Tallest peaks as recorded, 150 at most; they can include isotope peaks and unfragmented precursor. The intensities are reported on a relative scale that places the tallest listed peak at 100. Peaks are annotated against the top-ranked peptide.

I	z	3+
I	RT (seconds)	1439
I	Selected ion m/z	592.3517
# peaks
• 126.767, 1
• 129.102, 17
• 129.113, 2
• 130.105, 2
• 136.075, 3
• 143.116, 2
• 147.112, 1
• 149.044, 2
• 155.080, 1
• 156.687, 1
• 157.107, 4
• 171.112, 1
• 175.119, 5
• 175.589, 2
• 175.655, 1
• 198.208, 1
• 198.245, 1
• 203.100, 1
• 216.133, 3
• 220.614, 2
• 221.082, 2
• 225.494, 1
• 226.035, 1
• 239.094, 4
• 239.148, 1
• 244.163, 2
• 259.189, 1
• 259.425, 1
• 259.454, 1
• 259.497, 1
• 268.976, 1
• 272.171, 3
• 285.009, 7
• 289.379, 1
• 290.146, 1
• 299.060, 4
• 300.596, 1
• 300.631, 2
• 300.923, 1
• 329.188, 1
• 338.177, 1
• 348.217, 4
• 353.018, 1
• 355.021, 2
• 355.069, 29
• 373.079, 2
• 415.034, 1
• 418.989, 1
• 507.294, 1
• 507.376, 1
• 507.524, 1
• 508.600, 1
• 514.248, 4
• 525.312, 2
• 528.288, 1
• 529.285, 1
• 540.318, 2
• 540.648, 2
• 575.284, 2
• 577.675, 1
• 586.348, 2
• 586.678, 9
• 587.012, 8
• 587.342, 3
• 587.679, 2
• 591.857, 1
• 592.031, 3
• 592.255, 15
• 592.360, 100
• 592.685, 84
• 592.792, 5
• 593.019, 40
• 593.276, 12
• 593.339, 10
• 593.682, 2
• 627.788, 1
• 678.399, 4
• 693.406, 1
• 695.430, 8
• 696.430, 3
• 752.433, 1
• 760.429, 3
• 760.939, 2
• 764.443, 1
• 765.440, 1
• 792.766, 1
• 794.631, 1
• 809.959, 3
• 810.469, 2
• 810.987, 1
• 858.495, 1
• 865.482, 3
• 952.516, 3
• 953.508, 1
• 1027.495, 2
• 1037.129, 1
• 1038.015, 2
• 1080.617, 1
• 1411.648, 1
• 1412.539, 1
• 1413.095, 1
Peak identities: 175.119: y1+, 272.171: y2+, 695.430: y6+, 348.217: y6++, 760.429: y15++, 809.959: y16++, 540.318: y16+++, 525.312: b5+, 693.406: b7+, 764.443: b8+, 865.482: b9+, 952.516: b10+, 1080.617: b11+, 752.433: b15++, 157.107: y1-H2O+, 678.399: y6-NH3+, 239.148: b2-NH3+, 507.294: b5-H2O+, 129.113: a1+, 586.348: prec-H2O+++, 586.678: prec-NH3+++, 540.648: y16+++ 13C, 587.012: prec-NH3+++ 13C, 587.342: prec-NH3+++ 13C2, 587.679: prec-NH3+++ 13C3, 696.430: y6+ 13C, 765.440: b8+ 13C
Peptide call: RVPTAPAATSKPGLRPR
P(correct): 99%
Modified residues: none | Formula: C77H135N27O21 | Calculated mass: 1774.0326 Da | Mass error: +0.4 ppm | Cleavages seen: 10 of 16 | Source protein: G2/mitotic-specific cyclin-B1 (CCNB1, P14635) | Protein positions: 26-42 | Species: Homo sapiens | Measured neutral mass: 1774.033 Da

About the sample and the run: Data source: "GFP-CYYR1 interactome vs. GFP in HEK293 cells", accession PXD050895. The sample material stems from Homo sapiens. Recorded for this sample: strain: HEK293; material: cell lysate; extract: GFP-Trap affinity pull-down. Protease used: trypsin. These are HCD spectra acquired on Q Exactive HF-X.